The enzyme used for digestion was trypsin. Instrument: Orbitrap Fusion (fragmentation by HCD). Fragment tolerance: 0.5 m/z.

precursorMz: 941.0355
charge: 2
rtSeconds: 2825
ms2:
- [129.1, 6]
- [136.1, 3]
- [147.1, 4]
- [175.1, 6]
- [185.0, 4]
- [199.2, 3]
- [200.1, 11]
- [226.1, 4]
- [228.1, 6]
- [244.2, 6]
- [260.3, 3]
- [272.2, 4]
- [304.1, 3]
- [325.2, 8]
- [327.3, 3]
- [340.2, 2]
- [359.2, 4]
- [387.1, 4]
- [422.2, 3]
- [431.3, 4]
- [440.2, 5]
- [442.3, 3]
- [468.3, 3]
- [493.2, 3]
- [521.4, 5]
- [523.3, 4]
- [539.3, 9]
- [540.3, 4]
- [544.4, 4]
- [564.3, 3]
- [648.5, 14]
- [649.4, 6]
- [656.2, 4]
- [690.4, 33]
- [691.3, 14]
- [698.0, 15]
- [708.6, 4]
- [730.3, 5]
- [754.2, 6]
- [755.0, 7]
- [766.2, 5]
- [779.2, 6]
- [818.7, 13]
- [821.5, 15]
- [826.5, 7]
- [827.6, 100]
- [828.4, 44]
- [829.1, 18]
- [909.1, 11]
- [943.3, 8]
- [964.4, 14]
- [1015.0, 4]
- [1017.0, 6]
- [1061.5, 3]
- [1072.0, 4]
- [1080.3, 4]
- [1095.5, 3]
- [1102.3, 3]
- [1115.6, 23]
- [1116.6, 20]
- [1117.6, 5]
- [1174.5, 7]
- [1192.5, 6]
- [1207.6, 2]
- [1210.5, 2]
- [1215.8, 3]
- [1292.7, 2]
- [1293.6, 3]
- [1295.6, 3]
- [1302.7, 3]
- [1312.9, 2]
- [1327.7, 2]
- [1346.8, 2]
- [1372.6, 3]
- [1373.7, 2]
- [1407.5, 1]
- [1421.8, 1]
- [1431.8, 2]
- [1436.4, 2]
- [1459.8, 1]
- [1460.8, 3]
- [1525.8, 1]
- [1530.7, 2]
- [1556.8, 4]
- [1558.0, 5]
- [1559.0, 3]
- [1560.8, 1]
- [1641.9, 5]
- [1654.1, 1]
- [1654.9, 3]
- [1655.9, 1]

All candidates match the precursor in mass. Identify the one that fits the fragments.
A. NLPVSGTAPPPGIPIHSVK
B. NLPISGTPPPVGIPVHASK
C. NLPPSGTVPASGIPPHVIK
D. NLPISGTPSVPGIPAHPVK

C, sequence NLPPSGTVPASGIPPHVIK.

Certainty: 99%
Ion assignments: 129.1: y1-H2O; 147.1: y1; 200.1: a2; 228.1: b2; 260.3: y2; 325.2: b3; 359.2: y3; 422.2: b4; 690.4: y6; 691.3: y6 13C; 766.2: b8; 818.7: y17-H2O++; 827.6: y17++; 1061.5: b12-NH3; 1115.6: y11; 1116.6: y11 13C; 1174.5: b13-NH3; 1372.6: y14; 1373.7: y14 13C; 1556.8: y16; 1558.0: y16 13C